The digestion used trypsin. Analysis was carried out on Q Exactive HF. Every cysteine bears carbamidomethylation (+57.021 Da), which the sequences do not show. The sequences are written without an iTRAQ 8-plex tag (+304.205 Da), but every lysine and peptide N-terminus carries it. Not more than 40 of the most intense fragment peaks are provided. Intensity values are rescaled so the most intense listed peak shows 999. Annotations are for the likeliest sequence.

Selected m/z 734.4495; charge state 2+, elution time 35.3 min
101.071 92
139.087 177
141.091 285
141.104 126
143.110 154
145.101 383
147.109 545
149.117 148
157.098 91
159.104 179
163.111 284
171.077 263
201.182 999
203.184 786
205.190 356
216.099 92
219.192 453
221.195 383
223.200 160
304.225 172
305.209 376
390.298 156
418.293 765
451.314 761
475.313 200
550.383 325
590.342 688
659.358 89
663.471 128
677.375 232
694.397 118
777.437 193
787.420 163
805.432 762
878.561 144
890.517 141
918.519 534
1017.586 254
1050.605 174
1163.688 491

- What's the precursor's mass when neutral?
  Neutral mass: 1466.884 Da; formula: (m/z − 1.00728) × 2.

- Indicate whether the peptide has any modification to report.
  Nope.

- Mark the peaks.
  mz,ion
451.314,y1+ +K
550.383,y2+ +V
663.471,y3+ +L
878.561,y5+ +SQ
1050.605,y7+ +GD
418.293,b1+ +L
475.313,b2+ +G
590.342,b3+ +D
677.375,b4+ +S
805.432,b5+ +Q
918.519,b6+ +L
1017.586,b7+ +V
659.358,b4-H2O+
787.420,b5-H2O+
390.298,a1+
777.437,a5+
890.517,a6+
216.099,int SQ
101.071,imm. Q
305.209,cleaved tag

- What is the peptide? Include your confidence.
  {"LGDSQLVK": 0.99}

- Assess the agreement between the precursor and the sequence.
  Against the calculated m/z of 734.4532, the error is -5.0 ppm.

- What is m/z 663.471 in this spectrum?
  m/z 663.471: y3+, the last 3 residues (LVK), charge 1+.